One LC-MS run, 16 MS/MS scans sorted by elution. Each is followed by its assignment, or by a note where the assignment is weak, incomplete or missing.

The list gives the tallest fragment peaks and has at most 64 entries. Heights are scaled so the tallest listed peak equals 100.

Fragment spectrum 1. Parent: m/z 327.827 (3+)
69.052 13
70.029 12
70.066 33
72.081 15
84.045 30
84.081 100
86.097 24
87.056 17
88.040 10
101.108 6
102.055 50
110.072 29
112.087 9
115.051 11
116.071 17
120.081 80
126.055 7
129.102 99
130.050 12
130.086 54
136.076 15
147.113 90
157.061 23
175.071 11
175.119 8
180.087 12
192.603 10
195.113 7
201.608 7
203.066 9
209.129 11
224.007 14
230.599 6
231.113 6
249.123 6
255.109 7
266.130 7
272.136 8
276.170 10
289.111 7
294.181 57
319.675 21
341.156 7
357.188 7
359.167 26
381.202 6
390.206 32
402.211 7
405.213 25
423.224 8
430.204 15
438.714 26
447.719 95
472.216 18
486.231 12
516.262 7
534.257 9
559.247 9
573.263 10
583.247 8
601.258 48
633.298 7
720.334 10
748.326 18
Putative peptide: SDRAEEFK
Assignment confidence: 99%
Other candidates: n/a
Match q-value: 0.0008; Observed mass: 980.459 Da
Peaks accounted for: 84.081 is imm K-NH3, 129.102 is y1-H2O, 447.719 is y7++, 147.113 is y1, 120.081 is imm F, 294.181 is y2, 130.086 is y1-NH3, 102.055 is imm E, 390.206 is y6++, 84.045 is imm E-H2O, 438.714 is y7-H2O++, 359.167 is b3, 405.213 is y3-H2O, 472.216 is internal DRAE, 430.204 is b4, 486.231 is internal RAEE, 180.087 is b3++, 175.071 is a2, 276.170 is y2-H2O, 88.040 is imm D, 559.247 is b5, 112.087 is imm R-NH3, 203.066 is b2, 534.257 is y4-H2O, 423.224 is y3, 272.136 is internal DR, 341.156 is b3-H2O, 357.188 is internal RAE, 402.211 is a4, 381.202 is y6-H2O++, 101.108 is imm K

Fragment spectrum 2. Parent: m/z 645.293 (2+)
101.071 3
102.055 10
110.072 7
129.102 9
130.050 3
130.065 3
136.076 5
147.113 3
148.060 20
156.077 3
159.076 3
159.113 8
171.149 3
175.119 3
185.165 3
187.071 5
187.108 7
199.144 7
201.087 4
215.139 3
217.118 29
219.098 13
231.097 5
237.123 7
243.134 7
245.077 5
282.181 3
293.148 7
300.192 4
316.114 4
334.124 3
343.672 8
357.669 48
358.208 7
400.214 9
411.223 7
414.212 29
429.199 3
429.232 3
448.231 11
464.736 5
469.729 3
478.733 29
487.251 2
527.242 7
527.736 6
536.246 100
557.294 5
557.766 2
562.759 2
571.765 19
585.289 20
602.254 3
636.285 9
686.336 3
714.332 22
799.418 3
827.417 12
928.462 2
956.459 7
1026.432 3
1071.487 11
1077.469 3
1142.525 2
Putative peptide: RYQHELEDAE
Assignment confidence: 99%
Other candidates: n/a
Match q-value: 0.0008; Observed mass: 1288.571 Da
Peaks accounted for: 536.246 is b8++, 357.669 is b5++, 414.212 is b6++, 478.733 is b7++, 714.332 is b5, 148.060 is y1, 585.289 is b4, 571.765 is b9++, 219.098 is y2, 827.417 is b6, 448.231 is b3, 1071.487 is b8, 102.055 is imm E, 636.285 is precursor-H2O++, 527.242 is b8-H2O++, 243.134 is internal EL, 956.459 is b7, 110.072 is imm H, 527.736 is b8-NH3++, 557.294 is a4, 187.071 is internal DA, 245.077 is internal ED, 136.076 is imm Y, 316.114 is y3-H2O, 201.087 is y2-H2O, 429.199 is internal LEDA, 215.139 is internal EL-CO, 130.050 is y1-H2O, 101.071 is imm Q, 686.336 is a5, 334.124 is y3, 799.418 is a6, 159.076 is internal DA-CO, 469.729 is b7-H2O++, 928.462 is a7, 1142.525 is b9, 562.759 is b9-H2O++

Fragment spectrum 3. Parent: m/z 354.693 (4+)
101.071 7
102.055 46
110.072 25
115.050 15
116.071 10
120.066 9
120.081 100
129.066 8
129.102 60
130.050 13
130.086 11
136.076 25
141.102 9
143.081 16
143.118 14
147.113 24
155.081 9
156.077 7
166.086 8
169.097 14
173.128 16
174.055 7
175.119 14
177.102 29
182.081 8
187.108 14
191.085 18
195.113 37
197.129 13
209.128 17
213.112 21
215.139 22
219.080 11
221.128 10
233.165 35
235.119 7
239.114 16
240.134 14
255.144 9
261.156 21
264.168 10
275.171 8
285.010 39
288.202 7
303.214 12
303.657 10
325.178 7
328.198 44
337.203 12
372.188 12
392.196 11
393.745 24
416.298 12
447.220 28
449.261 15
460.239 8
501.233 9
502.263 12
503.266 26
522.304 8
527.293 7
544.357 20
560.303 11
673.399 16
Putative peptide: KENEELEQIRK
Assignment confidence: 45%
Other candidates: KQN[Deamidated]EELEQIRK - 40%
Observed mass: 1414.743 Da
Peaks accounted for for the leading candidate: 129.102 is y1-H2O, 102.055 is imm E, 328.198 is y5-H2O++, 393.745 is y6++, 147.113 is y1, 544.357 is y4, 673.399 is y5, 449.261 is y7-H2O++, 240.134 is b2-H2O, 337.203 is y5++, 303.214 is y2, 416.298 is y3, 372.188 is b3, 130.086 is y1-NH3, 264.168 is y4-NH3++, 501.233 is b4, 101.071 is imm Q, 527.293 is internal EQIR

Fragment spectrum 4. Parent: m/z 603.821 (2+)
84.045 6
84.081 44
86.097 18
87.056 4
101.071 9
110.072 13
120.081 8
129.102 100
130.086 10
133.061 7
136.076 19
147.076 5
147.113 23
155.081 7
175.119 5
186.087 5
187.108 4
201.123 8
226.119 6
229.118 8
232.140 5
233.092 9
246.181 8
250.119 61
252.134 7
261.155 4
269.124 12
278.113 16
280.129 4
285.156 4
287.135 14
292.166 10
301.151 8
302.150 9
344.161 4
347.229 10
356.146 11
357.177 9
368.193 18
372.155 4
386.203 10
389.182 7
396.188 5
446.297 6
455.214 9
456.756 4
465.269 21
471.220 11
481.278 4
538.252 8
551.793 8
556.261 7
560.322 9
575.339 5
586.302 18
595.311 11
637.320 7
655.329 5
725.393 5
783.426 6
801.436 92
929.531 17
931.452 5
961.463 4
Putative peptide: NYKPEEVTVK
Assignment confidence: 99%
Other candidates: n/a
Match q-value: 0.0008; Observed mass: 1205.627 Da
Peaks accounted for: 129.102 is y1-H2O, 801.436 is y7, 250.119 is a2, 84.081 is imm K-NH3, 147.113 is y1, 465.269 is y8++, 136.076 is imm Y, 929.531 is y8, 278.113 is b2, 595.311 is precursor-NH3++, 356.146 is internal PEE, 347.229 is y3, 130.086 is y1-NH3, 455.214 is internal PEEV, 246.181 is y2, 556.261 is internal PEEVT, 389.182 is b3-NH3, 783.426 is y7-H2O, 446.297 is y4, 84.045 is imm E-H2O, 575.339 is y5, 655.329 is internal PEEVTV, 87.056 is a1, 456.756 is y8-NH3++, 961.463 is b8

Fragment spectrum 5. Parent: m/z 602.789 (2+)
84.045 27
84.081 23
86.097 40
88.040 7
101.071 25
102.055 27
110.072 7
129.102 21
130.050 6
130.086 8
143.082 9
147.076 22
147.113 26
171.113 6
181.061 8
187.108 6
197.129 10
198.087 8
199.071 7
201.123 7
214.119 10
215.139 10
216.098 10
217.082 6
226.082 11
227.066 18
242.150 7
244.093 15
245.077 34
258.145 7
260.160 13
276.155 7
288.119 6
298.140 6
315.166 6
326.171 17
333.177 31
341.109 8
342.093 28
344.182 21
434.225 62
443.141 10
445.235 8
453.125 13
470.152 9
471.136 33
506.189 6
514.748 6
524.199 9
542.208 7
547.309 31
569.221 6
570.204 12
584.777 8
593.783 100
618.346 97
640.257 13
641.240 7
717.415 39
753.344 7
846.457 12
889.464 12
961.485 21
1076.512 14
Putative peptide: QDDEVAITGEK
Assignment confidence: 99%
Other candidates: n/a
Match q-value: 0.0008; Observed mass: 1203.563 Da
Peaks accounted for: 593.783 is precursor-H2O++, 618.346 is y6, 434.225 is y4, 86.097 is imm L/I, 717.415 is y7, 245.077 is internal DE, 471.136 is b4-NH3, 547.309 is y5, 333.177 is y3, 342.093 is b3-NH3, 84.045 is imm E-H2O, 102.055 is imm E, 147.113 is y1, 101.071 is a1, 84.081 is imm K-NH3, 129.102 is y1-H2O, 961.485 is y9, 227.066 is b2-NH3, 244.093 is b2, 1076.512 is y10, 640.257 is b6-H2O, 570.204 is b5-NH3, 846.457 is y8, 226.082 is b2-H2O, 197.129 is internal IT-H2O, 216.098 is a2, 215.139 is internal IT, 470.152 is b4-H2O, 341.109 is b3-H2O, 130.086 is y1-NH3, 276.155 is y2, 88.040 is imm D, 258.145 is y2-H2O, 641.240 is b6-NH3, 753.344 is b7-H2O, 569.221 is b5-H2O, 315.166 is y3-H2O, 171.113 is internal VA, 217.082 is internal DE-CO, 288.119 is internal TGE

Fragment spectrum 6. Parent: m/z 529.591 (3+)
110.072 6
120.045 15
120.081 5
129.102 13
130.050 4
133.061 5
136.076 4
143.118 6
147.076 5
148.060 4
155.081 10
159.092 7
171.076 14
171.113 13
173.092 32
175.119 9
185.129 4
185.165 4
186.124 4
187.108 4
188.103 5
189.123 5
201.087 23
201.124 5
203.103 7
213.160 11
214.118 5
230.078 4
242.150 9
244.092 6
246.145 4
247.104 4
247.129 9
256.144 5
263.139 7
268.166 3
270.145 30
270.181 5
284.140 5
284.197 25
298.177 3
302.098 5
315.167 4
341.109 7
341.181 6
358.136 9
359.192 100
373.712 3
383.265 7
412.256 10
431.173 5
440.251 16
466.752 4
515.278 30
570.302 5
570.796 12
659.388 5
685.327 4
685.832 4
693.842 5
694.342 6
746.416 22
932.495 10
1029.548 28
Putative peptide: AENDQPWSENIKR
Assignment confidence: 99%
Other candidates: n/a
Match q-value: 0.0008; Observed mass: 1585.751 Da
Peaks accounted for: 173.092 is a2, 515.278 is y8++, 1029.548 is y8, 201.087 is b2, 746.416 is y6, 570.796 is y9-NH3++, 932.495 is y7, 358.136 is internal NDQ, 175.119 is y1, 159.092 is imm W, 694.342 is y11++ isotope, 693.842 is y11++, 659.388 is y5, 570.302 is y9-H2O++, 685.832 is y11-NH3++ isotope, 685.327 is y11-NH3++, 466.752 is y7++, 373.712 is y6++

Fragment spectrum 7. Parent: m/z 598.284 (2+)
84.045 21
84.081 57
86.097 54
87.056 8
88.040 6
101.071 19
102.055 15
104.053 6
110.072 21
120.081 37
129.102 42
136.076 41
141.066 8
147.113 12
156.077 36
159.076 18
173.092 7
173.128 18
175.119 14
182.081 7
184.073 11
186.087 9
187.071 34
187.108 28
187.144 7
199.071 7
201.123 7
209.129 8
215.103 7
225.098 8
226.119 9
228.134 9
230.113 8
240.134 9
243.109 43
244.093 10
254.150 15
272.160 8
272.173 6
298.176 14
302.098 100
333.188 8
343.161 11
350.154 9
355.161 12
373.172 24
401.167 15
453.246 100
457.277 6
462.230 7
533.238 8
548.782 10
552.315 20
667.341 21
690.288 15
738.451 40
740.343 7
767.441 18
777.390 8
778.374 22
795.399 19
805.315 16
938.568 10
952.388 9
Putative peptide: ADDVQDVPLSH
Assignment confidence: 99%
Other candidates: n/a
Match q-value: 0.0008; Observed mass: 1194.553 Da
Peaks accounted for: 302.098 is b3, 453.246 is y4, 86.097 is imm L/I, 243.109 is y2, 156.077 is y1, 187.071 is b2, 187.108 is internal DV-CO, 373.172 is a4, 778.374 is y7-NH3, 667.341 is y6, 84.045 is imm Q-NH3, 110.072 is imm H, 552.315 is y5, 795.399 is y7, 101.071 is imm Q, 159.076 is a2, 173.128 is internal LS-CO, 401.167 is b4, 298.176 is internal PLS, 343.161 is internal DVQ, 244.093 is internal QD, 228.134 is internal VQ, 777.390 is y7-H2O, 225.098 is y2-H2O, 201.123 is internal LS, 215.103 is internal DV, 88.040 is imm D

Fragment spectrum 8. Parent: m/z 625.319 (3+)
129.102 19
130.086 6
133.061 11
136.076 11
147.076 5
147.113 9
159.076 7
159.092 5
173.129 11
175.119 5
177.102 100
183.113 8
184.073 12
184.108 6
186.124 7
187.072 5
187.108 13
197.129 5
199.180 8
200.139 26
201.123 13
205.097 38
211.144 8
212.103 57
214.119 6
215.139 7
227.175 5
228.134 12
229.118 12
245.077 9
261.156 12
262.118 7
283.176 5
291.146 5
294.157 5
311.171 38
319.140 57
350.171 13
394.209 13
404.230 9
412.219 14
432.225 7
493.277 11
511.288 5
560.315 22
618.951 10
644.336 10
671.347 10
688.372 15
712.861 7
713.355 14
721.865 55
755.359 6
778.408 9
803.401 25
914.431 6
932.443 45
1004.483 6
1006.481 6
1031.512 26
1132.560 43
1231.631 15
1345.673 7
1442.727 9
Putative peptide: GFNLPNVTVEDQGK[GG]NK
Assignment confidence: 99%
Other candidates: n/a
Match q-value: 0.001; Observed mass: 1872.935 Da
Peaks accounted for: 177.102 is a2, 212.103 is internal PN, 319.140 is b3, 721.865 is y12++, 932.443 is y7, 1132.560 is y9, 205.097 is b2, 311.171 is internal PNV, 200.139 is internal NL-CO, 1031.512 is y8, 803.401 is y6, 560.315 is y4, 129.102 is y1-H2O, 688.372 is y5, 1231.631 is y10, 412.219 is internal PNVT, 713.355 is y12-NH3++, 201.123 is internal VT, 228.134 is internal NL, 261.156 is y2, 229.118 is internal VE, 173.129 is internal VT-CO, 671.347 is y5-NH3, 245.077 is internal ED, 147.113 is y1, 1442.727 is y12, 778.408 is y13++, 404.230 is a4, 183.113 is internal VT-H2O, 211.144 is internal LP, 432.225 is b4, 712.861 is y12-H2O++, 1345.673 is y11, 186.124 is internal NV-CO, 262.118 is internal FN, 130.086 is y1-NH3, 184.108 is internal PN-CO, 214.119 is internal NV, 914.431 is y7-H2O, 511.288 is internal PNVTV, 291.146 is a3

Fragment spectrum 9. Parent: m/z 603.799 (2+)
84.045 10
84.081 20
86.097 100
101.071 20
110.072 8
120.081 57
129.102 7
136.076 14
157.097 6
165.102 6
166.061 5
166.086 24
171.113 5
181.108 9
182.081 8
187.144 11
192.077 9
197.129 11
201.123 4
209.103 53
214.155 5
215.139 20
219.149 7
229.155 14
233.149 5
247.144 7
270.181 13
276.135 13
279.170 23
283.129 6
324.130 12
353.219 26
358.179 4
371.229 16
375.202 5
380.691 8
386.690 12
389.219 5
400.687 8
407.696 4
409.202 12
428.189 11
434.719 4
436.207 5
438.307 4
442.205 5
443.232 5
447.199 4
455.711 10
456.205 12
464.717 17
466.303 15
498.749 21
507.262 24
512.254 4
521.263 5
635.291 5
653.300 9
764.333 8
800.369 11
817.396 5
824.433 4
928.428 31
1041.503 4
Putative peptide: AHDSK[GG]FQIF
Assignment confidence: 99%
Other candidates: n/a
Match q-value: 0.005; Observed mass: 1205.583 Da
Peaks accounted for: 86.097 is imm L/I, 120.081 is imm F, 209.103 is b2, 928.428 is b7, 166.086 is y1, 279.170 is y2, 101.071 is imm Q, 464.717 is b7++, 276.135 is internal FQ, 324.130 is b3, 456.205 is b7-NH3++, 800.369 is b6, 455.711 is b7-H2O++, 84.045 is imm Q-NH3, 653.300 is b5, 181.108 is a2, 400.687 is b6++, 110.072 is imm H, 389.219 is y3-H2O, 635.291 is b5-H2O, 521.263 is b8++, 512.254 is b8-H2O++, 1041.503 is b8

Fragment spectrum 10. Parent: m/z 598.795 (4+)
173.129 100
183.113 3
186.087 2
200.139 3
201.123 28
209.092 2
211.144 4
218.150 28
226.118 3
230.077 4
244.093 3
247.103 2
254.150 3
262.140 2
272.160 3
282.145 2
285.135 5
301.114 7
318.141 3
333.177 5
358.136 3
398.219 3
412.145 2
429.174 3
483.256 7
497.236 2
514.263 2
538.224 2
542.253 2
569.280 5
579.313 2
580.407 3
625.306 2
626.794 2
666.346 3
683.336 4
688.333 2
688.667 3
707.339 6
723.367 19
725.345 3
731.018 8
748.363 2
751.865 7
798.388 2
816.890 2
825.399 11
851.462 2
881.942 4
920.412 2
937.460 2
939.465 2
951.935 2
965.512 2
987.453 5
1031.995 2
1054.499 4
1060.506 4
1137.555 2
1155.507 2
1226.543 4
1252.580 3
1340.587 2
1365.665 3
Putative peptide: TVAGGDQIFHLDGDNKGSFVDAK at M+1
Assignment confidence: 98%
Other candidates: n/a
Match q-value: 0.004; Observed mass: 2391.151 Da (M+1 peak)
Peaks accounted for: 173.129 is a2, 218.150 is y2, 201.123 is b2, 723.367 is y7, 825.399 is y15++, 731.018 is y21+++, 301.114 is internal GDQ, 751.865 is y14++, 483.256 is y9++, 707.339 is y20+++, 333.177 is y3, 569.280 is y11++, 285.135 is internal FH, 881.942 is y16++, 230.077 is internal DN, 1060.506 is y20++, 683.336 is y13++, 358.136 is internal GGDQ, 666.346 is y6, 254.150 is b3-H2O, 725.345 is b21+++, 688.667 is y19+++ isotope, 1252.580 is y12, 398.219 is internal IFH, 272.160 is b3, 244.093 is internal DQ, 200.139 is y2-H2O, 183.113 is b2-H2O, 1365.665 is y13, 1137.555 is y11, 186.087 is internal AGG, 816.890 is y15-NH3++, 937.460 is y17-NH3++, 626.794 is y12++, 688.333 is y19+++, 851.462 is y8, 1031.995 is y19++, 965.512 is y9, 579.313 is y5

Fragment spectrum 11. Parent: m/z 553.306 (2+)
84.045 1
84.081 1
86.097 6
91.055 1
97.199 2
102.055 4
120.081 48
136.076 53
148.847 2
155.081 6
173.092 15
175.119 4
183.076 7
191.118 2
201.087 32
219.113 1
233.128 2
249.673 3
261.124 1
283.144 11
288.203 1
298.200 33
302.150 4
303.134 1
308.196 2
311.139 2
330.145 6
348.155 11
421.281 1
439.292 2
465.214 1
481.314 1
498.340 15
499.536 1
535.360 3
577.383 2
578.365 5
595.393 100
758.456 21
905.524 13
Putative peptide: EAFYPPIIR
Assignment confidence: 99%
Other candidates: n/a
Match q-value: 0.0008; Observed mass: 1104.597 Da
Peaks accounted for: 595.393 is y5, 136.076 is imm Y, 120.081 is imm F, 298.200 is y5++, 201.087 is b2, 758.456 is y6, 498.340 is y4, 173.092 is a2, 905.524 is y7, 348.155 is b3, 283.144 is internal FY-CO, 183.076 is b2-H2O, 86.097 is imm L/I, 330.145 is b3-H2O, 578.365 is y5-NH3, 175.119 is y1, 102.055 is a1, 249.673 is y4++, 233.128 is internal YP-CO, 311.139 is internal FY, 191.118 is internal AF-CO, 308.196 is internal PPI, 261.124 is internal YP, 84.045 is imm E-H2O, 288.203 is y2, 481.314 is y4-NH3, 219.113 is internal AF, 421.281 is internal PPII

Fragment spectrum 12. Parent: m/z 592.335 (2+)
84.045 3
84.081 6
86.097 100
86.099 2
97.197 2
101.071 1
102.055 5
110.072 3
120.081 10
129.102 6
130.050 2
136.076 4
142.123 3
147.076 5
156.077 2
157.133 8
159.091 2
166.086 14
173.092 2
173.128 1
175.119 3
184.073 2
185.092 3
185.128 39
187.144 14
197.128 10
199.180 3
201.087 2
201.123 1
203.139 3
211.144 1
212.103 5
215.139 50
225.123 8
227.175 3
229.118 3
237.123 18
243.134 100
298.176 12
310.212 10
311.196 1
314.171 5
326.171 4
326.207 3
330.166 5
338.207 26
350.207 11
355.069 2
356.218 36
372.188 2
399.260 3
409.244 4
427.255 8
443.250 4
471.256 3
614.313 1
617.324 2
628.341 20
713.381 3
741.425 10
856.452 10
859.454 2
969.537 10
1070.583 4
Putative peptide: ITLDLPNIER
Assignment confidence: 99%
Other candidates: n/a
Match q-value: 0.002; Observed mass: 1182.655 Da
Peaks accounted for: 86.097 is imm L/I, 215.139 is b2, 628.341 is y5, 187.144 is a2, 741.425 is y6, 969.537 is y8, 856.452 is y7, 310.212 is b3-H2O, 197.128 is b2-H2O, 330.166 is internal TLD, 102.055 is imm E, 1070.583 is y9, 326.171 is internal DLP, 443.250 is b4, 84.045 is imm E-H2O, 175.119 is y1

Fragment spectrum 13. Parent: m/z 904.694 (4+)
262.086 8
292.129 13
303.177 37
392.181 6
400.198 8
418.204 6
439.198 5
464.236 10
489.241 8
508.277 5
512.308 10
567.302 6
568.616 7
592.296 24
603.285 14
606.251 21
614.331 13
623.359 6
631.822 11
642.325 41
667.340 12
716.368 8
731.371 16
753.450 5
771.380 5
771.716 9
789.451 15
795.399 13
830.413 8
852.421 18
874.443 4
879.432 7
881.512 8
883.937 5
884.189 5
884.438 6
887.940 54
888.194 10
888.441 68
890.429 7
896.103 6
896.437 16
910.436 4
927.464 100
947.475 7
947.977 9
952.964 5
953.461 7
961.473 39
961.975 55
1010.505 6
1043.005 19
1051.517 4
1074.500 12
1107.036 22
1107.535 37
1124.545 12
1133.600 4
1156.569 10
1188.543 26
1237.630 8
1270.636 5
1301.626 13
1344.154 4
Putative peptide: not identified
Observed mass: 3614.747 Da

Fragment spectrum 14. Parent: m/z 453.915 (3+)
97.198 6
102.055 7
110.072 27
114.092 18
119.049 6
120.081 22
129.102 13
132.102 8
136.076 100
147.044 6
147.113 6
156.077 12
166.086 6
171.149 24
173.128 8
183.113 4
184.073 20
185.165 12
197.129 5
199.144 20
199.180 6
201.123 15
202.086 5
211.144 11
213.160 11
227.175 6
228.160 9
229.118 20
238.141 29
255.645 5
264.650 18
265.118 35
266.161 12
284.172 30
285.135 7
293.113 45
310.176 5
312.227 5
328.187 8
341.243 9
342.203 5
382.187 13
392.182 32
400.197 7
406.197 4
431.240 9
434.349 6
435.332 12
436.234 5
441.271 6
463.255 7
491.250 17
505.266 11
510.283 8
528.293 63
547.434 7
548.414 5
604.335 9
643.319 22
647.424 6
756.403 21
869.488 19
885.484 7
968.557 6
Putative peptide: YEVVLIDPFHK
Assignment confidence: 99%
Other candidates: n/a
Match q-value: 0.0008; Observed mass: 1358.723 Da
Peaks accounted for: 136.076 is imm Y, 528.293 is y4, 293.113 is b2, 265.118 is a2, 392.182 is b3, 284.172 is y2, 110.072 is imm H, 171.149 is internal VV-CO, 643.319 is y5, 120.081 is imm F, 756.403 is y6, 229.118 is internal EV, 199.144 is internal VV, 869.488 is y7, 264.650 is y4++, 491.250 is b4, 201.123 is internal EV-CO, 129.102 is y1-H2O, 382.187 is internal PFH, 185.165 is internal VL-CO, 266.161 is y2-H2O, 213.160 is internal VL, 431.240 is y3, 604.335 is b5, 510.283 is y4-H2O, 328.187 is internal EVV, 285.135 is internal FH, 102.055 is imm E, 463.255 is a4, 227.175 is internal LI, 968.557 is y8, 441.271 is internal EVVL, 147.113 is y1, 199.180 is internal LI-CO, 342.203 is internal LID, 312.227 is internal VVL, 310.176 is internal EVV-H2O

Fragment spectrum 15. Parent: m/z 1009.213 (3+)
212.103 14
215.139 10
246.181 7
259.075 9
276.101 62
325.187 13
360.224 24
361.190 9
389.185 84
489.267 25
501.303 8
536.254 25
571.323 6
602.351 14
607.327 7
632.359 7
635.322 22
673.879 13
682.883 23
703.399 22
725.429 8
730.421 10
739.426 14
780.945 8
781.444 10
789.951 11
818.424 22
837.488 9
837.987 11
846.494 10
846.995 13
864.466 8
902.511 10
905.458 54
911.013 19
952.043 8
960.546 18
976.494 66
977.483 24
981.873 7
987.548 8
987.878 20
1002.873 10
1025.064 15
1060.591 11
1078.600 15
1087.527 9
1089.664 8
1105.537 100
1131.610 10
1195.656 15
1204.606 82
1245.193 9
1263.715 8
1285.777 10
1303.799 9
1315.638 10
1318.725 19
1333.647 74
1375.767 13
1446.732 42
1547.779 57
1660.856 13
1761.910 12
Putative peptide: M[Oxidation]QIFVKTLTGKTITLEVEASDTIENVK at M+1
Assignment confidence: 99%
Other candidates: n/a
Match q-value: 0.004; Observed mass: 3024.617 Da (M+1 peak)
Peaks accounted for: 1105.537 is y10, 389.185 is b3, 1204.606 is y11, 1333.647 is y12, 976.494 is y9, 276.101 is b2, 1547.779 is y14, 905.458 is y8, 1446.732 is y13, 489.267 is y4, 536.254 is b4, 360.224 is y3, 682.883 is b12++, 703.399 is y6, 635.322 is b5, 818.424 is y7, 987.878 is precursor-CH4SO+++ isotope, 1318.725 is y24++, 911.013 is b16++, 960.546 is b17++, 1078.600 is b9, 1195.656 is y22++, 1025.064 is b18++, 739.426 is b13++, 602.351 is y5, 212.103 is b2-CH4SO, 325.187 is b3-CH4SO, 673.879 is b12-H2O++, 846.995 is b15++ isotope, 1660.856 is y15, 1761.910 is y16, 789.951 is b14++, 837.987 is b15-H2O++ isotope, 1060.591 is b19++, 215.139 is internal TL, 1002.873 is precursor-H2O+++, 781.444 is b14-NH3++, 730.421 is b13-H2O++, 846.494 is b15++, 1315.638 is y12-H2O, 1131.610 is y21++, 361.190 is a3, 1087.527 is y10-H2O, 837.488 is b15-H2O++, 259.075 is b2-NH3, 1245.193 is y23++, 1263.715 is b11, 987.548 is precursor-CH4SO+++, 780.945 is b14-H2O++, 864.466 is b7, 952.043 is b17-NH3++, 607.327 is a5, 246.181 is y2, 632.359 is b11++, 571.323 is b5-CH4SO

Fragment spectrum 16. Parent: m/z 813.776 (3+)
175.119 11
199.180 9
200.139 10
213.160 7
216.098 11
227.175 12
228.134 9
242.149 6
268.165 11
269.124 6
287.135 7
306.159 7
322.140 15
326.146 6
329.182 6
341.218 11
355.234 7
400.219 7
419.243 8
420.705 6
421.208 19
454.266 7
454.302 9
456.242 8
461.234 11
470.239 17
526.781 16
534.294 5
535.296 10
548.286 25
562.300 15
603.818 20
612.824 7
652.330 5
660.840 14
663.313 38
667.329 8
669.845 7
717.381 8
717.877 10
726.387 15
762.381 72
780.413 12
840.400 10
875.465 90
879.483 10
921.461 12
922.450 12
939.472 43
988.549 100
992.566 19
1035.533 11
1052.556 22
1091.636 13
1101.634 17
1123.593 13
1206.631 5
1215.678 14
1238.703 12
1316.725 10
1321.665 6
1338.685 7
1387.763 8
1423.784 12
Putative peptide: LAAGLNADNLVATYQK[GG]VHSAIR
Assignment confidence: 60%
Other candidates: n/a
Observed mass: 2438.306 Da
Peaks accounted for: 988.549 is b18-H2O++, 726.387 is b8, 1215.678 is y9, 175.119 is y1, 879.483 is b16++, 1316.725 is y10, 1387.763 is y11, 454.266 is y7-NH3++

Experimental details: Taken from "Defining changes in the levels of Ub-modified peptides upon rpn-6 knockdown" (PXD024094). The sample was obtained from Caenorhabditis elegans. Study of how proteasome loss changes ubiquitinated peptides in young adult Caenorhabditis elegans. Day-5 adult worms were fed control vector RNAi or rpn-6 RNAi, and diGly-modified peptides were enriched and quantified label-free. Sample conditions: material: whole worms; genotype: wild type; time: day 5 of adulthood; extract: diGly (K-ε-GG) peptide enrichment; treatment: vector RNAi (control). Protein cleavage by trypsin. Spectra were recorded on Q Exactive HF using HCD fragmentation.